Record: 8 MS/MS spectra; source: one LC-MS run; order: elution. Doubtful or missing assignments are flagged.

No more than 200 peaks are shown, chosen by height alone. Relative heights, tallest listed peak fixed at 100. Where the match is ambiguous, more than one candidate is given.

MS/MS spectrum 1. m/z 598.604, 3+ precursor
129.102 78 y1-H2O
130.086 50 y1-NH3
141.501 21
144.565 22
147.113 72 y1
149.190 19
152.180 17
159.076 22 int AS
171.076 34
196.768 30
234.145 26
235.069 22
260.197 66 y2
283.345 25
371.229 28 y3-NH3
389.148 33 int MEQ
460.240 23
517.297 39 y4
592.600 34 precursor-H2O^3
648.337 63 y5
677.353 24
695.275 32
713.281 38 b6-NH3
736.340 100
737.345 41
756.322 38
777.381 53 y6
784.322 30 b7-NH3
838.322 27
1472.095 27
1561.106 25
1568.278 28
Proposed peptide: QSDNREASEEMEQLK 0.90

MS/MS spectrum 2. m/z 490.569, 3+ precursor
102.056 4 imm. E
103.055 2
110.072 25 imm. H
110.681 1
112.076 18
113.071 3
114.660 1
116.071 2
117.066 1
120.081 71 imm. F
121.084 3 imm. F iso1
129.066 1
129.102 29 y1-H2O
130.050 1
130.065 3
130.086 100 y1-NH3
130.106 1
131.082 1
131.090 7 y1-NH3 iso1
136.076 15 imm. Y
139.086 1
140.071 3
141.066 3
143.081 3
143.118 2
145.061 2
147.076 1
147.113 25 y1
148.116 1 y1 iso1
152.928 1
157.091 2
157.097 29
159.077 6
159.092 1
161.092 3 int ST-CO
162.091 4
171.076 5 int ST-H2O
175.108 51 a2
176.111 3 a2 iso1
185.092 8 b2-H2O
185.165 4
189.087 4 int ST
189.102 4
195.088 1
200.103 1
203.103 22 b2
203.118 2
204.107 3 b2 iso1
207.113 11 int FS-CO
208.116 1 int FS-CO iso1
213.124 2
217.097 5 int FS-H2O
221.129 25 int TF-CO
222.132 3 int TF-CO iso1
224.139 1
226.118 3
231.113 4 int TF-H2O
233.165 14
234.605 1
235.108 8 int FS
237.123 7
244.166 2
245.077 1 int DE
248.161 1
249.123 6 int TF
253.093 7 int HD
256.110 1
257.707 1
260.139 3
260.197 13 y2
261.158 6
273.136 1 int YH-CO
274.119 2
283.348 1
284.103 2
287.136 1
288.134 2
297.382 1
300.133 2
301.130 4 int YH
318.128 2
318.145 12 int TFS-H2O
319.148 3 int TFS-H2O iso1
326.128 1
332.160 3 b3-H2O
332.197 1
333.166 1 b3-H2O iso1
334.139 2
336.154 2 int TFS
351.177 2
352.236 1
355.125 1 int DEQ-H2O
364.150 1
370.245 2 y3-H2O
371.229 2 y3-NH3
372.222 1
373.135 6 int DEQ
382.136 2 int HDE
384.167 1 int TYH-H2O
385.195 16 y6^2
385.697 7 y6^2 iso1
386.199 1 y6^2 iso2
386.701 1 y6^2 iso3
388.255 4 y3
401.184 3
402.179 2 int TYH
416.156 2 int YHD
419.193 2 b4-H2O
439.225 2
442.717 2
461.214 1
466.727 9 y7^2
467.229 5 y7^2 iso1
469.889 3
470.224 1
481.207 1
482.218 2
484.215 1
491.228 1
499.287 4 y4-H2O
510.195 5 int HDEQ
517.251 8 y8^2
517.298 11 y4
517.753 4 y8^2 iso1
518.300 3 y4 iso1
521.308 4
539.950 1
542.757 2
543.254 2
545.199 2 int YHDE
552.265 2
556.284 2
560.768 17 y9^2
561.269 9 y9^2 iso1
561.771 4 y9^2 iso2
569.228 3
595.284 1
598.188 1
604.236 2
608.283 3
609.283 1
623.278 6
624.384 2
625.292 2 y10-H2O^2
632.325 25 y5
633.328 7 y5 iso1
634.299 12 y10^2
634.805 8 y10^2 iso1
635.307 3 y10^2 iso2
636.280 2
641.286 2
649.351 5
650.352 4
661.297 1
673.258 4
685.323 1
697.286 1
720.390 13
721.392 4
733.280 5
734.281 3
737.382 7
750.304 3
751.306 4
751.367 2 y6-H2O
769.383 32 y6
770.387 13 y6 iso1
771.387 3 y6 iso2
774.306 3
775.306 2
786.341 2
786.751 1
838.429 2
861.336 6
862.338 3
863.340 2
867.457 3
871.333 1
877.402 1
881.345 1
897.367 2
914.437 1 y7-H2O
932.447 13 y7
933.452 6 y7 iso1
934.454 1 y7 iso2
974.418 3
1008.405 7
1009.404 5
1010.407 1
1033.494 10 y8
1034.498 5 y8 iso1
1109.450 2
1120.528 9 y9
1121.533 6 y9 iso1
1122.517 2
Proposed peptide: TTFSTYHDEQLK 0.99

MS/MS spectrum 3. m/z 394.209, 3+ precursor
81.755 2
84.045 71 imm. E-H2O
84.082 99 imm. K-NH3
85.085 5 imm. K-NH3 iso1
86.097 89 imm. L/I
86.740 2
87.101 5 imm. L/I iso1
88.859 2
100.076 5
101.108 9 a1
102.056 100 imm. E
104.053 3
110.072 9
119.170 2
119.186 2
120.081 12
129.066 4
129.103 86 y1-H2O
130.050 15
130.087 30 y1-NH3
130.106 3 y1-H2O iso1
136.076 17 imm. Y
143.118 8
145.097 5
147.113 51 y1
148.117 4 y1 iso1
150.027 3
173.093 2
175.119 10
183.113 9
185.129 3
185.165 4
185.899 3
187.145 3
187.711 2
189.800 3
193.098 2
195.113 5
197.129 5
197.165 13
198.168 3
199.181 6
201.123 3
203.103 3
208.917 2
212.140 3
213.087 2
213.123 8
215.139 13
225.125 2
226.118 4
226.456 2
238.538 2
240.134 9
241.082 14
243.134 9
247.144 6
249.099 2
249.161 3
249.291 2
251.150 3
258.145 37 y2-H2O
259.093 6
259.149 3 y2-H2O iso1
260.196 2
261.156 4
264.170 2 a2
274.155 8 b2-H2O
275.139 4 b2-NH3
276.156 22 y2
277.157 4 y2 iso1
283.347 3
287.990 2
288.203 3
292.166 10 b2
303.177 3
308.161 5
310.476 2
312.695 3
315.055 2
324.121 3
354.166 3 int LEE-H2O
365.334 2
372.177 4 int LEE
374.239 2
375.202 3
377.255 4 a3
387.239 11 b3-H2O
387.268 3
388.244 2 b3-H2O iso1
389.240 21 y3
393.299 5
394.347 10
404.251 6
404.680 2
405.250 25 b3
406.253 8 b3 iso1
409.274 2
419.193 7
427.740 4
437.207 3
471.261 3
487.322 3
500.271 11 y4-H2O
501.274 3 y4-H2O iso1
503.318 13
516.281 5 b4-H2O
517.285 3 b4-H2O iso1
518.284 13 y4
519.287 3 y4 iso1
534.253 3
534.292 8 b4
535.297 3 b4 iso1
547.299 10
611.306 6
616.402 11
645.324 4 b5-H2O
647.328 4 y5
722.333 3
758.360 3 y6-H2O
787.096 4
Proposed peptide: KYLEEELEK 0.99

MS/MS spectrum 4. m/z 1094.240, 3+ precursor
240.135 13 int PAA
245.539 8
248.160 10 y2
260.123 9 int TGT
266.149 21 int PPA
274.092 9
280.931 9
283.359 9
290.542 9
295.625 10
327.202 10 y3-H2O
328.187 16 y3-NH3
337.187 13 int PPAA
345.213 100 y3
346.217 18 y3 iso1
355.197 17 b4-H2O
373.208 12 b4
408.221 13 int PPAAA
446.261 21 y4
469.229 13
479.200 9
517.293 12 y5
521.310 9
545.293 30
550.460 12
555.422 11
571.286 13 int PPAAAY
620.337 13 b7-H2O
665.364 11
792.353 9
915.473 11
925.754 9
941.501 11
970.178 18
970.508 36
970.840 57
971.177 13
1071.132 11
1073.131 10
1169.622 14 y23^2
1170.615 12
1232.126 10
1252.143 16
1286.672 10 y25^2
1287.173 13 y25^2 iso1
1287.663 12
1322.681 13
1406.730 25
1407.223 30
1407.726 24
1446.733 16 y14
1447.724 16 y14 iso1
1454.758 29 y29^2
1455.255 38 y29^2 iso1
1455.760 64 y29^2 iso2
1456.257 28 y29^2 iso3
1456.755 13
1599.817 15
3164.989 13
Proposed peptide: LTGTPPAAAYSPQGLRPGVPAESPAMVFATPTK 0.90

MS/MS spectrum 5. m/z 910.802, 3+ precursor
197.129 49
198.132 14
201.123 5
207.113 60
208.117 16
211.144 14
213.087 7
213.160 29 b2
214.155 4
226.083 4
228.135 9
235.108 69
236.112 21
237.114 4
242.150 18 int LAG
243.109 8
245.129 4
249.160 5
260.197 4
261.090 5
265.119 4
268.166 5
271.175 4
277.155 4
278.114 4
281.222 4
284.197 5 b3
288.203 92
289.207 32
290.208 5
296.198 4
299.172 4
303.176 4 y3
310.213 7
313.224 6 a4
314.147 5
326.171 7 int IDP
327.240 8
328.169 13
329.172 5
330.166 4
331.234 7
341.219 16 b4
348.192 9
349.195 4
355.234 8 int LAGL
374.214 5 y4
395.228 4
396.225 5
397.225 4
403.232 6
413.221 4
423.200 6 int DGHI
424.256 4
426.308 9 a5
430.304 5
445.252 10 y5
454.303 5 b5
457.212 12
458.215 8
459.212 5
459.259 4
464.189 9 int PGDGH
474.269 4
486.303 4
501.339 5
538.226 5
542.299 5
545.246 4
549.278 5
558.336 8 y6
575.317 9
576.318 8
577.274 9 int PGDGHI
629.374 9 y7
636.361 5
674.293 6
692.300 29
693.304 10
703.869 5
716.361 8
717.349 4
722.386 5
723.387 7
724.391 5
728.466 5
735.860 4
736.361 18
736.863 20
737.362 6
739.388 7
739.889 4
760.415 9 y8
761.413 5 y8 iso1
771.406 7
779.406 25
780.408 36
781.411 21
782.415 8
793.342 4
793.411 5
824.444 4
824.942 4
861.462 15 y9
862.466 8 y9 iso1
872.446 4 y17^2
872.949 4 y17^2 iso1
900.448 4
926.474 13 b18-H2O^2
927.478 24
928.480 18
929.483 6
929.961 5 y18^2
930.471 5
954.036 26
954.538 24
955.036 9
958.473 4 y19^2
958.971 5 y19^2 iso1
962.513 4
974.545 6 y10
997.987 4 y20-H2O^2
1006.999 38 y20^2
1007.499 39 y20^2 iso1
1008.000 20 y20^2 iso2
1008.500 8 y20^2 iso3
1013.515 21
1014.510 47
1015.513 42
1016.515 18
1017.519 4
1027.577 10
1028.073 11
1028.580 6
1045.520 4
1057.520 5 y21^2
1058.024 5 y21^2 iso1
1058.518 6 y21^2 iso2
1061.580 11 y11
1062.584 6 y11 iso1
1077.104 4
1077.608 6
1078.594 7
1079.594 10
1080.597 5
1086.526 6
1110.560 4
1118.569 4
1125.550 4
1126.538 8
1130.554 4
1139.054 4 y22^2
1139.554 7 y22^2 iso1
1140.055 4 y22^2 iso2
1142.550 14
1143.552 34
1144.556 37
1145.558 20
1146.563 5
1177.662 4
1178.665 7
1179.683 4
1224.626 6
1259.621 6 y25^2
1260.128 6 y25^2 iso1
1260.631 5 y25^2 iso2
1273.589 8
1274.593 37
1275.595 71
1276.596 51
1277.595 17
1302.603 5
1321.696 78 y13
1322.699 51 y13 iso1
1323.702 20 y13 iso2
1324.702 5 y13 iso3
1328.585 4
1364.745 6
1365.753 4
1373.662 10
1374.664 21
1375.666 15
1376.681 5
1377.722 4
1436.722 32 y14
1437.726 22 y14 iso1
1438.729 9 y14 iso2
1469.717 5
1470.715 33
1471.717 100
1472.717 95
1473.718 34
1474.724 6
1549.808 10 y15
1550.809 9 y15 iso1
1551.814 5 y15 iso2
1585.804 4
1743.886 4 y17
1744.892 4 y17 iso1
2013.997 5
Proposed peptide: VLAGLYTPGDGHIDPYSLTMALAAGAR 0.99

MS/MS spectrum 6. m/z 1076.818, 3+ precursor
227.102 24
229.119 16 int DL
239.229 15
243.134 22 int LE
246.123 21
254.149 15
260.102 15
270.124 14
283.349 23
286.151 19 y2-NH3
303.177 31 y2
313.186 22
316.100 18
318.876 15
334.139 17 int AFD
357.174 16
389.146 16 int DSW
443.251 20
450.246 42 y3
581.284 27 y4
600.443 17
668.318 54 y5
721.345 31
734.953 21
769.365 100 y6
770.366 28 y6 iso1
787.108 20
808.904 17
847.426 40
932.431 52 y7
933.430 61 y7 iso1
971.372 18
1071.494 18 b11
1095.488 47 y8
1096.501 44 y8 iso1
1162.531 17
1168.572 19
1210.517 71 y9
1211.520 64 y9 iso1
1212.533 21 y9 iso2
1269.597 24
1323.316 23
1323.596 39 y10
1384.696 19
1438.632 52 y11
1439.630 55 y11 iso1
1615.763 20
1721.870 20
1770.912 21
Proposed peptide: AALETANDDLGLAFDSWDLDYYTSMFQR 0.90

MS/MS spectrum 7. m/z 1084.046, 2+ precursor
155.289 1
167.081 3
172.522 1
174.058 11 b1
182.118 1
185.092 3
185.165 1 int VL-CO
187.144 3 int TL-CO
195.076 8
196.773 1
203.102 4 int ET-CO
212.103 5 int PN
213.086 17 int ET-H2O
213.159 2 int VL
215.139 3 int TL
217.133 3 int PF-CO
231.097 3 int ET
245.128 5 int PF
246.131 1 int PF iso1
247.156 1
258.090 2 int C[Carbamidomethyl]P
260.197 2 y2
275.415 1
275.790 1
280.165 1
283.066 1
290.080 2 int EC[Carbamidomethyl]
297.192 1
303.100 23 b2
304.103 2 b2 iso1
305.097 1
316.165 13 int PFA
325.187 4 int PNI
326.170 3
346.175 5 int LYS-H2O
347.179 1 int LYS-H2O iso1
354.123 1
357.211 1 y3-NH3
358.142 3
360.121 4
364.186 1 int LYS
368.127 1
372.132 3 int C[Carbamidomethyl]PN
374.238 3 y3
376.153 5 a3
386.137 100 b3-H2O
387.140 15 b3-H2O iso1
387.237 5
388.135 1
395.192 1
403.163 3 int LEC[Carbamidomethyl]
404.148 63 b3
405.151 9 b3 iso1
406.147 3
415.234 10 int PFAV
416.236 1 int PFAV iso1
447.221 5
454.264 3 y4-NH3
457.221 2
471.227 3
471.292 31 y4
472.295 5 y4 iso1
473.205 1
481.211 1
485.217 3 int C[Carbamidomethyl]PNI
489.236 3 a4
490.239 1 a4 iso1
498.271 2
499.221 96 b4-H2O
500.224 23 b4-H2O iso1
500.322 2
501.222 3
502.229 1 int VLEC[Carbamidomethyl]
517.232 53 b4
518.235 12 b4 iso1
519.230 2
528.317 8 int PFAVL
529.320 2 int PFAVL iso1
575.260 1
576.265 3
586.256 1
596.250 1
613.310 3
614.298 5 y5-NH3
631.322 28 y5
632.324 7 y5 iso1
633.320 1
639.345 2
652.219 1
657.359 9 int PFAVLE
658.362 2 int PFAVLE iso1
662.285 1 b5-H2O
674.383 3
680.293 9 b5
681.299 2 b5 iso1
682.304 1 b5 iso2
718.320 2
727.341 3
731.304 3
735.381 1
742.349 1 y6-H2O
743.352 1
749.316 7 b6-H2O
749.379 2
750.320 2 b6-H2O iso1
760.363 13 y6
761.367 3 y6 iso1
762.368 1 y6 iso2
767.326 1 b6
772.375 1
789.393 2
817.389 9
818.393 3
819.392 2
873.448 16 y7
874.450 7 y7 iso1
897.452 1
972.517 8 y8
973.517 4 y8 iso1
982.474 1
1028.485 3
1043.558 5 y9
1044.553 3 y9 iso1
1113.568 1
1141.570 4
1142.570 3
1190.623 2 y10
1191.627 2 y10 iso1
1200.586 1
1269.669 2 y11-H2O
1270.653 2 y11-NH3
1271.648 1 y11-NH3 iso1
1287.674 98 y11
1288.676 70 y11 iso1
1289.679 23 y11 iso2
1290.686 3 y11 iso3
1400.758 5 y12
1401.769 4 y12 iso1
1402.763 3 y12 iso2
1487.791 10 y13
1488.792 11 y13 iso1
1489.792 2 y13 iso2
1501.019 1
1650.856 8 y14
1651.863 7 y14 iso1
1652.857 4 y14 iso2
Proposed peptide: [Acetyl]-METLYSIPFAVLEC[Carbamidomethyl]PNIK 0.99

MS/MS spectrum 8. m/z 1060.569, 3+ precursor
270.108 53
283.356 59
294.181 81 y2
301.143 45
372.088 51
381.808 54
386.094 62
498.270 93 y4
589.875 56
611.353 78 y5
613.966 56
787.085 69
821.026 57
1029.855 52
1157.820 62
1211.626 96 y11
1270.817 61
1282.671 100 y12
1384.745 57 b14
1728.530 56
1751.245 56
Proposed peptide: RTGPAVTTLSAVTEAESLIADSEVAVIGFFK 0.60 or something unlisted 0.40

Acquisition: Sample species: Dicentrarchus labrax. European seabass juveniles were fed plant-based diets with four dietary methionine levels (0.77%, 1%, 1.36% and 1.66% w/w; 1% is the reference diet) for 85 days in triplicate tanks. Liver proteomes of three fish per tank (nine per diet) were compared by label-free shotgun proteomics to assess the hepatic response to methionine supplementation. Liver protein extracted in urea/thiourea/CHAPS, 2-D cleanup, SP3 preparation, Trypsin/LysC digestion; nanoLC on 50 cm C18 EASY-Spray column coupled to Q Exactive, positive DDA top-10 HCD; TOP3 precursor-intensity label-free quantification. Sample conditions: material: liver; time: 85 days of feeding. Protein digestion was performed with trypsin. Mass spectrometer used: Q Exactive.